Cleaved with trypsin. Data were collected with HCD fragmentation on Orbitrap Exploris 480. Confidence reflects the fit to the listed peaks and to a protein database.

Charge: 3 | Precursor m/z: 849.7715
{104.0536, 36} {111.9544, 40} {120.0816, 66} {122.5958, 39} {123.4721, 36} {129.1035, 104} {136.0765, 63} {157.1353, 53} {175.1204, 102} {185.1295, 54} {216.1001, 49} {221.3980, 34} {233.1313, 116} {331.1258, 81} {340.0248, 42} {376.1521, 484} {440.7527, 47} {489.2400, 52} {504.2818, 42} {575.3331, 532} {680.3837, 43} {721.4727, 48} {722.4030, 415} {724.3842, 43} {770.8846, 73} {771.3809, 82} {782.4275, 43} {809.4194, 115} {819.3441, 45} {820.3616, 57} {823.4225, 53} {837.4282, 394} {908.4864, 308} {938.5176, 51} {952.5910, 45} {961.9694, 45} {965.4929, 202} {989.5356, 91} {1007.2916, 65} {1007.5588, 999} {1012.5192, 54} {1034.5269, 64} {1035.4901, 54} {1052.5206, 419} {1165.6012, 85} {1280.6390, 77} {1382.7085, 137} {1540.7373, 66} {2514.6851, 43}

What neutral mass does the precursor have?
Using (m/z − 1.00728) × 3, the mass is 2546.293 Da.

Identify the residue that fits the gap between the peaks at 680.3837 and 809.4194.
The difference is 129.0357, which corresponds to glutamate (E), residue mass 129.0426.

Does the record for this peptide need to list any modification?
No modifications to list.

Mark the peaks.
175.1204 y1 +R | 575.3331 y5 | 722.4030 y6 +F | 837.4282 y7 +D | 965.4929 y8 +Q | 1052.5206 y9 +S | 1165.6012 y10 +L | 1280.6390 y11 +D | 1540.7373 y13 +PY | 770.8846 y13²⁺ | 185.1295 b2 +AL | 680.3837 b7 | 809.4194 b8 +E | 908.4864 b9 +V | 1007.5588 b10 +V | 504.2818 b10²⁺ | 1382.7085 b13 +PYD | 1034.5269 y9-H2O | 1035.4901 y9-NH3 | 989.5356 b10-H2O | 157.1353 a2 | 216.1001 SQ internal | 331.1258 SQD internal | 376.1521 PYD internal | 489.2400 PYDL internal | 120.0816 F immonium | 136.0765 Y immonium | 771.3809 y13²⁺ isotope

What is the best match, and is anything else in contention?
  ALTSLGHEVVPYDLSQDFPGFVR, 99%

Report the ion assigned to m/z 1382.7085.
The peak at m/z 1382.7085 is the ion b13, which here means the first 13 residues (ALTSLGHEVVPYD), charge 1+.